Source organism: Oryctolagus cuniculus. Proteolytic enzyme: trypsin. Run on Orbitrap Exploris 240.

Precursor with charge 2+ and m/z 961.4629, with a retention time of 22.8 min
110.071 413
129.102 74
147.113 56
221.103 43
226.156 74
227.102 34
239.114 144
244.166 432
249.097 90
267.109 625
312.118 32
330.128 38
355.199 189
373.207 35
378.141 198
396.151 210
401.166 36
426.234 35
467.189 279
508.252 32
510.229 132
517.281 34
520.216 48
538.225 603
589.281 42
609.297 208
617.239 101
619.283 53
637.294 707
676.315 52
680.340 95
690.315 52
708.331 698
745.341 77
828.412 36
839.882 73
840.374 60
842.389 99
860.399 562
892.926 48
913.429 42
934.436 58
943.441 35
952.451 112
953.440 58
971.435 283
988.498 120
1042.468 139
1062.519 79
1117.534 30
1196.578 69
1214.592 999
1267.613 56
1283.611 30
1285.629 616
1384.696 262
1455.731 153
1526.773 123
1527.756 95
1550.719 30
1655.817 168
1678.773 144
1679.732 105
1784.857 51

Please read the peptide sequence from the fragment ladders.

The neutral mass calculated from the precursor m/z 961.4629 and charge 2+ is 1920.911 Da.

y fragments, read from the C-terminus, starting with one water and one proton (19.018):
y1 147.113: +128.095 = K
y2 244.166: +97.053 = P
y3 373.207: +129.041 = E
y5 589.281: +216.074 = a gap, perhaps D + T, or E + S
y6 676.315: +87.034 = S
y8 860.399: +184.084 = a gap, perhaps P + S
y9 988.498: +128.099 = K
y10 1117.534: +129.036 = E
y11 1214.592: +97.058 = P
y12 1285.629: +71.037 = A
y13 1384.696: +99.067 = V
y14 1455.731: +71.035 = A
y15 1526.773: +71.042 = A
y16 1655.817: +129.044 = E
y17 1784.857: +129.040 = E
Step from the final y ion to the whole peptide (MH+): 137.06 = H

b-ion series, N-terminus onward, starting at 1.007 (a proton):
b2 267.109: +266.102 = a gap, perhaps E + H
b3 396.151: +129.042 = E
b4 467.189: +71.038 = A
b5 538.225: +71.036 = A
b6 637.294: +99.069 = V
b7 708.331: +71.037 = A
b? 1062.519: +354.188 = a gap (residues unknown)

Together the steps give HEEAAVAPEK<gap 184.084>S<gap 216.074>EPK, with each open stretch written as its mass.

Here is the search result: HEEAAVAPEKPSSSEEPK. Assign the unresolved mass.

The gap of 184.084 is PS, calculated 184.085.
The gap of 216.074 is SE, calculated 216.075.
Its calculated mass is 1920.907 Da, and the precursor gives 1920.911.

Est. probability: 99%
Ions assigned: 1214.59 [y(11)+] | 637.29 [b(6)+] | 708.33 [b(7)+] | 267.11 [b(2)+] | 1285.63 [y(12)+] | 538.23 [b(5)+] | 860.40 [y(8)+] | 244.17 [y(2)+] | 110.07 [immonium H] | 467.19 [b(4)+] | 1384.70 [y(13)+] | 396.15 [b(3)+] | 609.30 [a(6)+] | 378.14 [b(3)-H2O+] | 355.20 [y(3)-H2O+] | 1655.82 [y(16)+] | 1455.73 [y(14)+] | 239.11 [a(2)+] | 510.23 [a(5)+] | 1526.77 [y(15)+] | 988.50 [y(9)+] | 952.45 [parent-H2O++] | 617.24 [int. PSSSEE] | 842.39 [y(8)-H2O+] | 680.34 [a(7)+] | 249.10 [b(2)-H2O+] | 1062.52 [b(10)+] | 745.34 [y(7)-H2O+] | 226.16 [y(2)-H2O+] | 129.10 [y(1)-H2O+] | 839.88 [b(16)++] | 1196.58 [y(11)-H2O+] | 1267.61 [y(12)-H2O+] | 147.11 [y(1)+] | 619.28 [b(6)-H2O+] | 676.32 [y(6)+] | 690.32 [b(7)-H2O+] | 1784.86 [y(17)+] | 892.93 [y(17)++] | 520.22 [b(5)-H2O+] | 589.28 [y(5)+] | 330.13 [int. EEA] | 828.41 [y(16)++] | 401.17 [int. EEAA] | 426.23 [int. APEK] | 373.21 [y(3)+] | 227.10 [int. PE] | 312.12 [int. EEA-H2O] | 1117.53 [y(10)+]